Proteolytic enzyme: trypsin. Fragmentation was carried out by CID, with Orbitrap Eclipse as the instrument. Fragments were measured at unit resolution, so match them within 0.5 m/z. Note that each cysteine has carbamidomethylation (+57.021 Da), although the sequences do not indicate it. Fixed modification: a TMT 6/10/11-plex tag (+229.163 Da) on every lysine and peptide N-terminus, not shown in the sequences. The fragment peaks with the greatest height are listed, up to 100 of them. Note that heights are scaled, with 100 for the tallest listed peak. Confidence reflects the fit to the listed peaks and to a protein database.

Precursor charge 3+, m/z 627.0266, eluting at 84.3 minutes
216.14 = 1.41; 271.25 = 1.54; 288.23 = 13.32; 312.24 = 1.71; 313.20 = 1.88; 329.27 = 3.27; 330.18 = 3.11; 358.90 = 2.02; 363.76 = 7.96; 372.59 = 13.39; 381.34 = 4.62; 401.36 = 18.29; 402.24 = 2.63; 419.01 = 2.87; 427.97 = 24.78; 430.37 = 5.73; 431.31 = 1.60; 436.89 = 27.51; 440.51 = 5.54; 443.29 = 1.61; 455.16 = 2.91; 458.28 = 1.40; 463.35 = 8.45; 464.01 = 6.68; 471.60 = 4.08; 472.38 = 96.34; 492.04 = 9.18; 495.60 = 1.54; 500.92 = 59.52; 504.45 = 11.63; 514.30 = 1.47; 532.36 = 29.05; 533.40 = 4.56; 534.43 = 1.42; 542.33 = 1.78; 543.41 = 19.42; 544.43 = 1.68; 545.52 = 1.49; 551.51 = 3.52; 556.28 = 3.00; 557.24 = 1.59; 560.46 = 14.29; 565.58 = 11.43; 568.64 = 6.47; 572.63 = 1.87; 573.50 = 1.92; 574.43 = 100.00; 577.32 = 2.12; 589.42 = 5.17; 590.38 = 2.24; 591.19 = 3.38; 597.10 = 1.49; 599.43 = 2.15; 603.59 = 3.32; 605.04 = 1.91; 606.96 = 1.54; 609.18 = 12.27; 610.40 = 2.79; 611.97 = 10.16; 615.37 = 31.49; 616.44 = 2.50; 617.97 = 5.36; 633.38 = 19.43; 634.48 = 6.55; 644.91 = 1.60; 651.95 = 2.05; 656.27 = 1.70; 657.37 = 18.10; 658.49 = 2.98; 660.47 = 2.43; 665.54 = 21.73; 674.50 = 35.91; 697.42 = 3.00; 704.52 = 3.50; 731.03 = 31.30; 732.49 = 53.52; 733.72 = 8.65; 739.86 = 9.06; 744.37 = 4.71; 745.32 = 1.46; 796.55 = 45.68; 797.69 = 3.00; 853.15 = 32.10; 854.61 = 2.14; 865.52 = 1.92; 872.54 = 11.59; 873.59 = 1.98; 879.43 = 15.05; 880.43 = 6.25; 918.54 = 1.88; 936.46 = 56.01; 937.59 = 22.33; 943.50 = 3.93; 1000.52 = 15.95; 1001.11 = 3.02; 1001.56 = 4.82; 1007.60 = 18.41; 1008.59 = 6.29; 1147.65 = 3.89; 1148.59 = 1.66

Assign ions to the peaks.
y2 +LR	288.23
y3 +I	401.36
y4 +M	532.36
y5 +T	633.38
y6 +V	732.49
y7 +F	879.43
y7^2	440.51
y8 +G	936.46
y9 +A	1007.60
y9^2	504.45
y11^2 +SQ	611.97
b2 +SL	430.37
b3 +I	543.41
b4 +N	657.37
b5 +S	744.37
b6 +Q	872.54
b6^2	436.89
b7 +A	943.50
b7^2	472.38
b8 +G	1000.52
b8^2	500.92
b9 +F	1147.65
b9^2	574.43
b11^2 +VT	674.50
b12^2 +M	739.86
b13^2 +I	796.55
b14^2 +L	853.15
b6-18	854.61
b7-18^2	463.35
b8-18^2	492.04
b9-18^2	565.58
b11-18^2	665.54
b12-18^2	731.03
b2 13C	431.31
y4 13C	533.40
b3 13C	544.43
y5 13C	634.48
b4 13C	658.49
b5 13C	745.32
b6 13C	873.59
y7 13C	880.43
y8 13C	937.59
y9 13C	1008.59
b9 13C	1148.59

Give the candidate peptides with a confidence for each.
SLINSQAGFVTMILR (99%)

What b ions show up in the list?
b2, b3, b4, b5, b6, b7, b8, b9, b11, b12, b13 and b14.

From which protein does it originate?
Nucleolar RNA helicase 2 (Ddx21, Q9JIK5), residues 700 to 714.

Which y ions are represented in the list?
y2, y3, y4, y5, y6, y7, y8, y9 and y11.

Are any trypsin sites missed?
None present.